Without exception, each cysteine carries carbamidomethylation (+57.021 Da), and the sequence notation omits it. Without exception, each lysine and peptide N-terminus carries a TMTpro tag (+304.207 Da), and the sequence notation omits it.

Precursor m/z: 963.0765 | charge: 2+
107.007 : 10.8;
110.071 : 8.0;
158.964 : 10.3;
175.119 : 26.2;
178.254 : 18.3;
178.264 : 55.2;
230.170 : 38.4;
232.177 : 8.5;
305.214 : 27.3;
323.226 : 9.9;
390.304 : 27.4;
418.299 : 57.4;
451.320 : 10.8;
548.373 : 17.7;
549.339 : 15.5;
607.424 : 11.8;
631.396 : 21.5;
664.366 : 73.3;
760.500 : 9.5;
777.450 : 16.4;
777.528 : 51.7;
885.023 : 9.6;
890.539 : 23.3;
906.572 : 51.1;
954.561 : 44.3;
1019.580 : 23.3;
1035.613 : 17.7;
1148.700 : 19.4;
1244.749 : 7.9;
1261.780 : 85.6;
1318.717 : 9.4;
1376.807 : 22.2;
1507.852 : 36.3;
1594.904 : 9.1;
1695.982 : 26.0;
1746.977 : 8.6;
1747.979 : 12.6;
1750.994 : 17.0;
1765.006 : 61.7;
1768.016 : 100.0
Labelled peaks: 1261.780 y8; 664.366 b3; 418.299 b1; 777.528 y4; 906.572 y5; 954.561 precursor-NH3 2+; 1507.852 y10; 390.304 a1; 305.214 cleaved tag; 175.119 y1; 1019.580 b6; 890.539 b5; 1376.807 y9; 631.396 y8 2+; 1148.700 y7; 1035.613 y6; 777.450 b4; 549.339 b2; 607.424 y2; 760.500 y4-NH3; 1318.717 b9; 1244.749 y8-NH3
Best match: LMDLLEEGLKR (99%)
Modifications: only the fixed ones | Formula: C73[13C]14H151N17[15N]4O24S | Monoisotopic mass: 1924.1313 Da | Precursor error: +3.7 ppm | Share of listed intensity explained: 61% | Bonds covered: 9 of 10 | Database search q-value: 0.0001 | Protein match: Arginine--tRNA ligase, cytoplasmic (Rars1, Q9D0I9) | Location: 462-472 | Neutral mass: 1924.138 Da | Residues whose order the peaks leave open: G8-L9

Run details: Sample source (organism): Mus musculus. Experimental condition: material: heart. The protein sample was treated with trypsin for digestion. MS2 spectra: HCD, acquired on Orbitrap Fusion Lumos.